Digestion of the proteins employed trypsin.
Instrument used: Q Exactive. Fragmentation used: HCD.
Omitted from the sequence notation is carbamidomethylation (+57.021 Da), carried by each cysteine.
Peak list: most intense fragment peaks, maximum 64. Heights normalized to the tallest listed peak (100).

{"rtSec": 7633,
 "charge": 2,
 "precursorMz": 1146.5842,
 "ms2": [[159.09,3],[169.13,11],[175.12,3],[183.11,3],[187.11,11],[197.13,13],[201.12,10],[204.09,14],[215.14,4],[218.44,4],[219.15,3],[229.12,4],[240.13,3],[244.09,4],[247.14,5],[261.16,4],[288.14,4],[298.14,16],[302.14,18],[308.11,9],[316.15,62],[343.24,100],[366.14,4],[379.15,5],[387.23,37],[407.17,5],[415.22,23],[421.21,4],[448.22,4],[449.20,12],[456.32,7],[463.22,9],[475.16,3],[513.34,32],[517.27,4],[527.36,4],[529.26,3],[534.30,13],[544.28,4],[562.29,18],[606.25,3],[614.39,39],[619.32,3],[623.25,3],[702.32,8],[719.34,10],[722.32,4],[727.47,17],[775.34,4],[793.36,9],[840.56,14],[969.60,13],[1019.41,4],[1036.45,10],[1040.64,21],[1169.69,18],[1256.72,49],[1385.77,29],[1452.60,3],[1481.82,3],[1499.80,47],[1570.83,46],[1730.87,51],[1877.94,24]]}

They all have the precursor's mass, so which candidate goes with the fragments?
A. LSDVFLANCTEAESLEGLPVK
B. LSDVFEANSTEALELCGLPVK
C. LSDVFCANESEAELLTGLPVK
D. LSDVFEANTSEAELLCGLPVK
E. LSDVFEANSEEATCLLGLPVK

Option C. Counting the matched b and y ions gives 9 for A, 9 for B, 23 for C, 9 for D and 9 for E.

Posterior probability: 0.99
Fragment annotation:
- internal-PV-CO, 169.13
- b2-H2O, 183.11
- internal-PV, 197.13
- b2, 201.12
- internal-LT, 215.14
- internal-VF-CO, 219.15
- internal-NE, 244.09
- internal-VF, 247.14
- b3-H2O, 298.14
- internal-SDV, 302.14
- internal-FC, 308.11
- b3, 316.15
- y3, 343.24
- internal-FCA, 379.15
- a4, 387.23
- internal-VFC, 407.17
- b4, 415.22
- internal-SDVF, 449.20
- y4, 456.32
- internal-CANE, 475.16
- y5, 513.34
- a5, 534.30
- b5-H2O, 544.28
- b5, 562.29
- y6, 614.39
- b6, 722.32
- y7, 727.47
- b7-H2O, 775.34
- b7, 793.36
- y8, 840.56
- y9, 969.60
- b9-NH3, 1019.41
- b9, 1036.45
- y10, 1040.64
- y11, 1169.69
- y12, 1256.72
- y13, 1385.77
- b13, 1452.60
- y14, 1499.80
- y15, 1570.83
- y16, 1730.87
- y17, 1877.94